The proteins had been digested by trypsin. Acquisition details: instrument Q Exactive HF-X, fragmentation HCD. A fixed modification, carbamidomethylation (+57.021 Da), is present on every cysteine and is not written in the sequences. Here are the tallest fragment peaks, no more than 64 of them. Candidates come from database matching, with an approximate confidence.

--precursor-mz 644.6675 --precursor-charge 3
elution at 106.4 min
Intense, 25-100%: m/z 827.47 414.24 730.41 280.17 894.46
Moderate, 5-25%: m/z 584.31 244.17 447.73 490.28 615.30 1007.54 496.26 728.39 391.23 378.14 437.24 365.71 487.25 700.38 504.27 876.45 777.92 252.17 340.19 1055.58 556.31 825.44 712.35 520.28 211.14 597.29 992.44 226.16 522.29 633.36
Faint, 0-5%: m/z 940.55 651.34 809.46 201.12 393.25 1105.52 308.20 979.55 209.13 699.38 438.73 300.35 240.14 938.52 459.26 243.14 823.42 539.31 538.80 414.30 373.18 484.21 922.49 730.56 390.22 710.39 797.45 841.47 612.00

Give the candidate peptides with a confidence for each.
#1 S[Phospho]PILEEKDIPPLEFPK: 99%

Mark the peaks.
- internal-PI, 211.14
- y2-H2O, 226.16
- internal-LE, 243.14
- y2, 244.17
- b3-H3PO4, 280.17
- internal-IPP, 308.20
- internal-PLE, 340.19
- y6^2, 365.71
- b3, 378.14
- b7-H3PO4^2, 390.22
- y3, 391.23
- b4-H3PO4, 393.25
- y7^2, 414.24
- internal-PPLE, 437.24
- b8-H3PO4^2, 447.73
- internal-PLEF, 487.25
- b9-H3PO4^2, 504.27
- y4, 520.28
- b5-H3PO4, 522.29
- internal-PPLEF, 584.31
- precursor-H3PO4^3, 612.00
- y5, 633.36
- b6-H3PO4, 651.34
- y6, 730.41
- y13^2, 777.92
- y7-H2O, 809.46
- y7, 827.47
- b8-H3PO4, 894.46
- y8, 940.55
- b8, 992.44
- b9-H3PO4, 1007.54
- y9, 1055.58
- b9, 1105.52

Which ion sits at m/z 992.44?
The ion b8 accounts for m/z 992.44: the first 8 residues (SPILEEKD), charge 1+.

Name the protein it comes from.
Nucleosome-remodeling factor subunit BPTF (BPTF, Q12830), residues 216 to 231.

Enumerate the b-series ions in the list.
b3, b8 and b9.